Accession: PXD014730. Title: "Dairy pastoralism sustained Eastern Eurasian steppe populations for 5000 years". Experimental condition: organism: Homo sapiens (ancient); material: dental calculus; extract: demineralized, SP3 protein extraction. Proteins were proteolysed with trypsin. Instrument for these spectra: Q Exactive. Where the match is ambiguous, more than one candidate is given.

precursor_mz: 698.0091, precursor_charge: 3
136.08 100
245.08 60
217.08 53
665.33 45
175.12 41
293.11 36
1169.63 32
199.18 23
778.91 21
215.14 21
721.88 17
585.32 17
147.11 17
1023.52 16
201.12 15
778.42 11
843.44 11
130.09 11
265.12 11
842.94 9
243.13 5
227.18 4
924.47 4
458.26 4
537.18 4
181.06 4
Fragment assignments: 147.11 (y1 +K), 458.26 (y4 +PVD), 1169.63 (y10), 585.32 (y10++), 665.33 (y11++ +C(+57.02)), 721.88 (y12++ +L), 778.42 (y13++ +L), 842.94 (y14++ +E), 924.47 (y15++ +Y), 245.08 (b2 +DE), 537.18 (b4 +YE), 130.09 (y1-NH3), 217.08 (a2), 199.18 (LL-CO internal), 227.18 (LL internal), 243.13 (EL internal), 265.12 (EY-CO internal), 293.11 (EY internal), 136.08 (immonium Y), 843.44 (y14++ isotope)
Possible sequences: {"DEYELLC(+57.02)PDNTRKPVDK": 0.99}
Modifications: carbamidomethylation on C7; Error: +5.3 ppm; Explained intensity: 80%; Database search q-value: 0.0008; Neutral mass: 2091.005 Da